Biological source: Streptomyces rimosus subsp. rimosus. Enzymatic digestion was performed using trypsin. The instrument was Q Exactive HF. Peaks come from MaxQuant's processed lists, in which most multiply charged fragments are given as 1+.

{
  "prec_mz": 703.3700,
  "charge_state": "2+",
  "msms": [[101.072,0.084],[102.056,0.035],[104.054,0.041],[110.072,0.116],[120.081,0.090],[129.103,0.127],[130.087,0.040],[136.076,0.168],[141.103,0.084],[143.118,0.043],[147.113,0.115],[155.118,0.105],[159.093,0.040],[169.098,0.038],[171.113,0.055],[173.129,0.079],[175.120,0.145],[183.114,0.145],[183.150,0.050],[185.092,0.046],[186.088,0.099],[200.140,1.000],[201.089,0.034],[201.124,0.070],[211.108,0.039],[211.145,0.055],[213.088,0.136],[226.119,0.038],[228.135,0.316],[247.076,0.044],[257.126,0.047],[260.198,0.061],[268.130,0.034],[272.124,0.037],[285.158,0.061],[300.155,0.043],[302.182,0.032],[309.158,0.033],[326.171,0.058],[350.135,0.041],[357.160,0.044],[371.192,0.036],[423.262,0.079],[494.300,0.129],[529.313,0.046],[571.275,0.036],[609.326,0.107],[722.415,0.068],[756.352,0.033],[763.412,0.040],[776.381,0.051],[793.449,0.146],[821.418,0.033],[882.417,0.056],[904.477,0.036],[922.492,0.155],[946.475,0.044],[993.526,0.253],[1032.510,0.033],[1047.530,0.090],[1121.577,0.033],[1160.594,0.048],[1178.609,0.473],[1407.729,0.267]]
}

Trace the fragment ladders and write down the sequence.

Given a precursor m/z of 703.3700 and a charge of 2+, the neutral mass equals 1404.725 Da.

y ions, from the C-terminus, starting at water plus a proton (19.018):
y1 147.113: +128.095 = K
y2 260.198: +113.085 = L/I
y3 423.262: +163.064 = Y
y4 494.300: +71.038 = A
y5 609.326: +115.026 = D
y6 722.415: +113.089 = L/I
y7 793.449: +71.034 = A
y8 922.492: +129.043 = E
y9 993.526: +71.034 = A
y11 1178.609: +185.083 = a gap consistent with A + N, or G + Q
From the last y ion to the intact peptide (MH+): 227.12 = a gap consistent with A + R, or L/I + N, or Q + V

b ladder from the N-terminus, baseline proton = 1.007:
b2 228.135: +227.128 = a gap consistent with A + R, or L/I + N, or Q + V
b3 285.158: +57.023 = G

From b 285.158, y 993.526 and the neutral mass: 128.06 = Q

So far the sequence reads [227.128]GQAEALDAYLK, with masses in place of the unread parts. Mass does not tell L from I, so L stands for either.

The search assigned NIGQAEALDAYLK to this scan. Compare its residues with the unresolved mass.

227.128 Da is NI, whose residues add up to 227.127.
Total: 1404.725 Da calculated, 1404.725 Da from the precursor.

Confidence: firm, 99%
Peak annotations:
y1 147.11
y2 260.20
y3 423.26
y4 494.30
y5 609.33
y6 722.42
y7 793.45
y8 922.49
y9 993.53
y11 1178.61
b2 228.14
b3 285.16
y1-H2O 129.10
y1-NH3 130.09
y8-H2O 904.48
y11-H2O 1160.59
b2-NH3 211.11
b3-NH3 268.13
a2 200.14
int. IG-CO 143.12
int. IG 171.11
int. GQ 186.09
int. AE 201.09
int. GQA 257.13
int. AEA 272.12
int. ALD 300.16
int. DAY 350.14
int. ALDA 371.19
Imm-Q 101.07
Imm-E 102.06
Imm-Y 136.08